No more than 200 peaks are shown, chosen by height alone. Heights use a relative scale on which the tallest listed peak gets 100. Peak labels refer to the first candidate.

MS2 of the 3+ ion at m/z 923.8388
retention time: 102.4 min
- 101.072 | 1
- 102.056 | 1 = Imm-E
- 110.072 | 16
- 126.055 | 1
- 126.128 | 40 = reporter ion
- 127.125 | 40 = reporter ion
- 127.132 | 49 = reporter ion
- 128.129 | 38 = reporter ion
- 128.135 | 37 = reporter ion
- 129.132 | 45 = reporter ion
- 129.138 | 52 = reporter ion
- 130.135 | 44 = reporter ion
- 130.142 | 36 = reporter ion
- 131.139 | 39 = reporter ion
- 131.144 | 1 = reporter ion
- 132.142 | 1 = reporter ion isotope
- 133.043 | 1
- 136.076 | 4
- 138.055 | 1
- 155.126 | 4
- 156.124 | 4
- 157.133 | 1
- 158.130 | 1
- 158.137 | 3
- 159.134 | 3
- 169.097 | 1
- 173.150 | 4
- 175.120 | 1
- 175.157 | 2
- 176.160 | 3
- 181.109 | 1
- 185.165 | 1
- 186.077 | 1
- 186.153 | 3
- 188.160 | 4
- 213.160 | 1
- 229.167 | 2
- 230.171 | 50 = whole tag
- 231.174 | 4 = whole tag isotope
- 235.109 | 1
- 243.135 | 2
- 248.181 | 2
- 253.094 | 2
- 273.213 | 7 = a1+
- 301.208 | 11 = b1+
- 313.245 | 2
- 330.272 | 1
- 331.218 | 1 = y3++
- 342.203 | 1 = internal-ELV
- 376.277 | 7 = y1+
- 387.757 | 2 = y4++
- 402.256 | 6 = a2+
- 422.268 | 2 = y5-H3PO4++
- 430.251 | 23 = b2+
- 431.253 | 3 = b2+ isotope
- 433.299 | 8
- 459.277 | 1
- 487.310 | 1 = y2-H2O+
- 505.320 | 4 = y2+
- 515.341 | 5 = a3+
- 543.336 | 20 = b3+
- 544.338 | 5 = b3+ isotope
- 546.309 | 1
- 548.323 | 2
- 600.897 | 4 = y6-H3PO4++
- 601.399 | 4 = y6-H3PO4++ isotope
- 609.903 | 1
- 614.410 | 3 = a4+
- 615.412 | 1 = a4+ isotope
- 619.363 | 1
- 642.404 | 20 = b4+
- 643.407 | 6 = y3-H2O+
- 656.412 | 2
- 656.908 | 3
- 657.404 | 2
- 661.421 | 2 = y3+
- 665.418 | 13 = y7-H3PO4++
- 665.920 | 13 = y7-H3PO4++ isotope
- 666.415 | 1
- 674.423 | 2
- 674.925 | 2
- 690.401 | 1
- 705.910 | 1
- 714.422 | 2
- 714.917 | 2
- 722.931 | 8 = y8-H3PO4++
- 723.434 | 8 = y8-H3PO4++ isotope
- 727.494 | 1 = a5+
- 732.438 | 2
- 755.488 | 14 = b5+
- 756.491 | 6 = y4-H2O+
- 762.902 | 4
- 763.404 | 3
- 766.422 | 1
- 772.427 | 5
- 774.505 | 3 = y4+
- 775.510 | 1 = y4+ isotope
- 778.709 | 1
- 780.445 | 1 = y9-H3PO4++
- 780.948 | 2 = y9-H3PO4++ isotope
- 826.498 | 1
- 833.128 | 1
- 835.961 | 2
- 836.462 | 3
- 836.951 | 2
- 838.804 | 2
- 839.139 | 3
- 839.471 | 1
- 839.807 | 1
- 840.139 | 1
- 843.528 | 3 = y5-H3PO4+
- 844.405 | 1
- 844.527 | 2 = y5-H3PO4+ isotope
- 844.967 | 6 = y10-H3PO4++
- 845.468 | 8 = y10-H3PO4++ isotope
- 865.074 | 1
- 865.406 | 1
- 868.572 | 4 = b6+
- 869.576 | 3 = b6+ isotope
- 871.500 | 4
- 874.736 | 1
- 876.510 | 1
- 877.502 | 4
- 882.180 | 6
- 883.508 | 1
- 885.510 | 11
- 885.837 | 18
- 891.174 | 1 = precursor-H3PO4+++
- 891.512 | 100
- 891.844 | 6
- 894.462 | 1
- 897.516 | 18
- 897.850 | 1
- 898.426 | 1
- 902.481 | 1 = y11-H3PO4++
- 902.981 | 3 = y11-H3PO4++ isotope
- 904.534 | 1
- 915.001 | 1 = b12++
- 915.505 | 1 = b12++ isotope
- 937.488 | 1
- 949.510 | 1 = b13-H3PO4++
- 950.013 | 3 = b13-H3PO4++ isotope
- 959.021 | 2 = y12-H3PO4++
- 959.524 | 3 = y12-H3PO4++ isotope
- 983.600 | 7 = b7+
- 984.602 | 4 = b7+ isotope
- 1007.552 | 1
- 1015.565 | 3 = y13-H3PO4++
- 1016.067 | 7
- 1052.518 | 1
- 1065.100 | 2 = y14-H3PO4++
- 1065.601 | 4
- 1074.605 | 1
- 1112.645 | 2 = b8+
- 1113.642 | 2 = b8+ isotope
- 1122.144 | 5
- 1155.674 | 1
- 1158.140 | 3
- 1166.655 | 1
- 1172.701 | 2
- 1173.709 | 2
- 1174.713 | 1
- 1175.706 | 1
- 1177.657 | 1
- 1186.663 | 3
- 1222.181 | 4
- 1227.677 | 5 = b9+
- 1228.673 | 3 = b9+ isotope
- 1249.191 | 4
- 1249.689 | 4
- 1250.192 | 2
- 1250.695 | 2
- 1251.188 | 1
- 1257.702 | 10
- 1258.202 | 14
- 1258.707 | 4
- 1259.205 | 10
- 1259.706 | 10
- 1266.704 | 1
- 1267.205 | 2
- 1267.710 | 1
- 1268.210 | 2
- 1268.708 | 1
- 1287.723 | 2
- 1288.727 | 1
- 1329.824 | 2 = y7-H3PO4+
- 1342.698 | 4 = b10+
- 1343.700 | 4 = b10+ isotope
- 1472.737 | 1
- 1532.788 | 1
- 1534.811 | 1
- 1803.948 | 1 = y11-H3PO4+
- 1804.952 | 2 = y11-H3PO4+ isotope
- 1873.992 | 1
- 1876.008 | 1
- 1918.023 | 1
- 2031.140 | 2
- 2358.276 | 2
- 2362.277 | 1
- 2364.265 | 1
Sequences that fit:
1. [TMT6plex]-AELVLIDEDDEK[TMT6plex]S[Phospho]LREK[TMT6plex] (almost certain)
Mods: a TMT 6/10/11-plex tag on the N-terminus, a TMT 6/10/11-plex tag on K12, phosphorylation on S13 and a TMT 6/10/11-plex tag on K17 | Monoisotopic mass: 2768.4817 Da | Share of listed intensity explained: 63% | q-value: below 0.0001 | Source protein: Isoform 7 of PALM2-AKAP2 fusion protein (Pakap, O54931-7) | Position in protein: 303-319 | Protein's organism: Mus musculus | Precursor neutral mass: 2768.495 Da

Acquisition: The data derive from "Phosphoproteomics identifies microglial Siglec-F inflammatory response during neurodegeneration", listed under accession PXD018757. Sampled organism(s): Mus musculus. Conditions of this sample: method: TMT labelled, phosphopeptide enrichment, LC-MS/MS. Digested with trypsin. The peptide ions were fragmented by HCD.